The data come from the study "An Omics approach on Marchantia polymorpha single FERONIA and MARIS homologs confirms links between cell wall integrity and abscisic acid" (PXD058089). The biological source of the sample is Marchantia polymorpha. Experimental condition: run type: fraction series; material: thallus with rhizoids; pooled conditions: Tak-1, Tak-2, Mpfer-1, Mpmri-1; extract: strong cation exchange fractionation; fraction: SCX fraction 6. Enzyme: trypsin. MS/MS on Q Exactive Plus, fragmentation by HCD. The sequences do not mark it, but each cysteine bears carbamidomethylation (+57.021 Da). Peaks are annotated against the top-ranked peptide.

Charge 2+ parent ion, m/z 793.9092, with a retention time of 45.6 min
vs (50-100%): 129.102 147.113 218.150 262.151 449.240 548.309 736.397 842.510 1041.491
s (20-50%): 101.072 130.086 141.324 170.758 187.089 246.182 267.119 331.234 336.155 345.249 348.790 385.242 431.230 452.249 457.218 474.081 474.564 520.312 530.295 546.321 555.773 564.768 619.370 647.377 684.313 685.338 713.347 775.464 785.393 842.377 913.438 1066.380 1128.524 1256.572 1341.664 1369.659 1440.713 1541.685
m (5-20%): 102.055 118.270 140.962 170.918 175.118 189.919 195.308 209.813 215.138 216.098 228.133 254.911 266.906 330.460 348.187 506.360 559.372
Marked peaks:
mz,ion
147.113,y1
218.150,y2
331.234,y3
546.321,y5
736.397,y13^2
713.347,b6
913.438,b8
457.218,b8^2
1041.491,b9
1128.524,b10
564.768,b10^2
1256.572,b11
1369.659,b12
685.338,b12^2
1440.713,b13
129.102,y1-H2O
130.086,y1-NH3
785.393,prec-NH3^2
101.072,imm. Q
102.055,imm. E
Best hit: DRQELAEAQSQLAK
Certainty: 0.98
Also possible: n/a
Modified residues: none
Calculated monoisotopic mass: 1585.8060 Da
Precursor error: -1.4 ppm
Intensity explained: 42%
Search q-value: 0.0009
Measured neutral mass: 1585.804 Da